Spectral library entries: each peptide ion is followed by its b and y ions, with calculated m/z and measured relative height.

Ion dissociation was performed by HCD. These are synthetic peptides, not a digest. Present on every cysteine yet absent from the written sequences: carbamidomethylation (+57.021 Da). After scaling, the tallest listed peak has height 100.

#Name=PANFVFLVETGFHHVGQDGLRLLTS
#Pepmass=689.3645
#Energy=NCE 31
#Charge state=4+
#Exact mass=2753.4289
Ion m/z,Rel. Int.,ion
869.455,100,y16^2
933.977,91,y17^2
676.345,73,b6
983.511,70,y18^2
789.429,69,b7
818.931,60,y15^2
790.421,52,y14^2
1059.579,38,y10
283.140,38,b3
430.208,34,b4
529.277,33,b5
759.472,31,y7
169.097,26,b2
1040.053,24,y19^2
888.498,23,b8
1158.648,22,y11
207.098,21,y2
1295.707,19,y12
716.886,18,y13^2
874.499,15,y8
648.357,15,y12^2
730.372,13,b13^2
106.050,7,y1

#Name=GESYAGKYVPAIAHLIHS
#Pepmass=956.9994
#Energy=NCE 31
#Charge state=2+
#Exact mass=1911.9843
Ion m/z,Rel. Int.,ion
958.547,100,y9
243.109,90,y2
955.452,52,b9
856.384,43,b8
722.865,43,b14^2
779.407,36,b15^2
1220.679,32,y11
356.193,30,y3
274.103,30,b3
1307.663,25,b13
606.336,25,y5
677.373,24,y6
1057.615,24,y10
1405.795,20,y13
469.277,18,y4
187.071,17,b2
835.949,15,b16^2
693.320,14,b7
508.204,13,b5
904.478,10,b17^2
1557.806,9,b15
1670.890,9,b16
1236.626,9,b12
1123.542,8,b11
863.967,7,y16^2
437.167,7,b4
565.225,7,b6
790.457,6,y7
1476.832,6,y14
1444.722,6,b14
1348.774,6,y12
654.335,5,b13^2
861.494,4,y8
618.817,4,b12^2
738.920,4,y14^2
820.451,3,y15^2
562.275,2,b11^2
674.890,2,y12^2

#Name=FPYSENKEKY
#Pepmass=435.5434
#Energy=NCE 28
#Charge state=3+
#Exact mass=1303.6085
Ion m/z,Rel. Int.,ion
579.277,100,y9^2
530.751,43,y8^2
897.431,31,y7
449.219,16,y7^2
1060.495,10,y8
341.182,9,y5^2
182.081,9,y1
310.176,8,y2
810.399,6,y6
681.357,6,y5
245.128,5,b2
439.219,5,y3
567.314,4,y4
284.160,2,y4^2
562.275,2,b9^2
624.266,1,b5
495.224,1,b4
408.192,1,b3
995.447,1,b8
405.703,1,y6^2
866.404,1,b7
738.309,1,b6

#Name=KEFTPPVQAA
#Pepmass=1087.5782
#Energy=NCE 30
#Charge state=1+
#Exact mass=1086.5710
Ion m/z,Rel. Int.,ion
582.325,100,y6
799.435,6,b7
683.372,5,y7
998.531,4,b9
485.272,4,y5
927.493,3,b8
603.314,2,b5
506.261,2,b4
258.145,1,b2

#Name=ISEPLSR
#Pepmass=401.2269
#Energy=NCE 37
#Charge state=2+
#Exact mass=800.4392
Ion m/z,Rel. Int.,ion
472.288,100,y4
688.362,65,y6
175.119,22,y1
262.151,17,y2
601.330,16,y5
201.123,12,b2
375.235,11,y3
236.648,7,y4^2
427.219,1,b4

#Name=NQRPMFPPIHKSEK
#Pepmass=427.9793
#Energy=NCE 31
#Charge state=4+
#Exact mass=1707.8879
Ion m/z,Rel. Int.,ion
468.269,100,y8^2
491.282,65,y4
419.743,41,y7^2
838.478,27,y7
541.803,23,y9^2
147.113,21,y1
628.341,19,y5
312.515,13,y8^3
532.289,10,y13^3
627.303,8,b5
363.187,8,y3
489.603,7,y12^3
314.674,6,y5^2
741.425,6,y6
935.531,5,y8
437.569,5,y11^3
276.155,4,y2
399.210,4,b3
774.372,3,b6
200.109,2,b3^2
655.850,2,y11^2
243.109,2,b2
387.689,1,b6^2
607.324,1,y10^2
361.538,1,y9^3
436.216,1,b7^2

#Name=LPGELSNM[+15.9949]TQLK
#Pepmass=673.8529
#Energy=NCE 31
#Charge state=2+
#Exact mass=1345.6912
Ion m/z,Rel. Int.,ion
617.311,100,y11^2
837.413,31,y7
1136.562,28,y10
397.208,23,b4
950.498,18,y8
147.113,9,y1
260.197,9,y2
750.381,8,y6
211.144,8,b2
1079.540,6,y9
489.303,6,y4
1233.614,5,y11
1087.509,4,b10
268.166,4,b3
510.292,4,b5
636.339,3,y5
388.255,3,y3
711.367,1,b7
475.752,1,y8^2
858.403,1,b8
959.450,1,b9
1200.593,1,b11
597.324,1,b6
568.784,1,y10^2
419.210,1,y7^2

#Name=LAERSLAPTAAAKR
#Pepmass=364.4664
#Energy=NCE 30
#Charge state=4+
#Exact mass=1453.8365
Ion m/z,Rel. Int.,ion
516.325,100,y5
445.288,80,y4
617.373,78,y6
557.304,76,b5
357.716,73,y7^2
374.251,45,y3
175.119,40,y1
714.426,30,y7
223.148,15,y4^2
303.214,14,y2
258.666,14,y5^2
447.925,14,y13^3
741.425,9,b7
185.128,9,b2
670.388,8,b6
309.190,7,y6^2
300.187,5,y9^3
238.813,5,y7^3
424.246,5,y12^3
393.235,5,y8^2
335.698,4,b6^2
279.156,4,b5^2
187.629,3,y3^2
470.267,3,b9^2
470.272,3,b4
671.383,3,y13^2
371.216,2,b7^2
635.865,1,y12^2
419.743,1,b8^2
571.344,1,y11^2
785.463,1,y8
541.304,1,b11^2
381.232,1,y11^3
329.198,1,y10^3
939.526,1,b9
152.111,1,y2^2

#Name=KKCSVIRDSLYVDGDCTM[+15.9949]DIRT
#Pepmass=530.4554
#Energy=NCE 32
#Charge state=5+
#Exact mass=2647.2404
Ion m/z,Rel. Int.,ion
675.864,100,b11^2
594.332,96,b10^2
389.251,35,y3
504.278,31,y4
651.313,22,y5
276.167,20,y2
725.398,20,b12^2
129.102,19,b2^2
752.361,13,y6
537.790,13,b9^2
868.935,6,b15^2
120.066,6,y1
522.277,5,b13^3
376.684,5,y6^2
782.911,4,b13^2
456.699,4,y7^2
811.422,4,b14^2
326.160,3,y5^2
257.197,3,b2
912.391,2,y7
396.557,1,b10^3
358.862,1,b9^3
450.911,1,b11^3